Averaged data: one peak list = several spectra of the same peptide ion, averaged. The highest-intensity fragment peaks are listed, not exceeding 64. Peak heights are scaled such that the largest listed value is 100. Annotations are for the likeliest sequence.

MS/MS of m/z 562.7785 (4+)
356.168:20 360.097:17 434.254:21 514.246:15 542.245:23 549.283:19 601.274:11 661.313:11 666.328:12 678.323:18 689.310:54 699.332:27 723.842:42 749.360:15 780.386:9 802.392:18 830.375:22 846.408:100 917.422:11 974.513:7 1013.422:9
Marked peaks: 434.254 y4; 549.283 y5 +D; 678.323 y6 +E; 749.360 y7 +A; 846.408 y8 +P; 974.513 y9 +K; 666.328 y12(2+) +EDL; 723.842 y13(2+) +D; 780.386 y14(2+) +L; 356.168 b3 +FAH; 542.245 b4 +W; 689.310 b5 +F; 802.392 b6 +L; 917.422 b7 +D; 514.246 a4; 661.313 a5; 360.097 internal-DED
Shortlist:
1) FAHWFLDEDLKPAEDLSSK	0.99
Matched intensity: 86%; Stretches of unproven order: F1-H3, E8-L10, L16-K19

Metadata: The sample originates from Zea mays. Fragmentation = CID.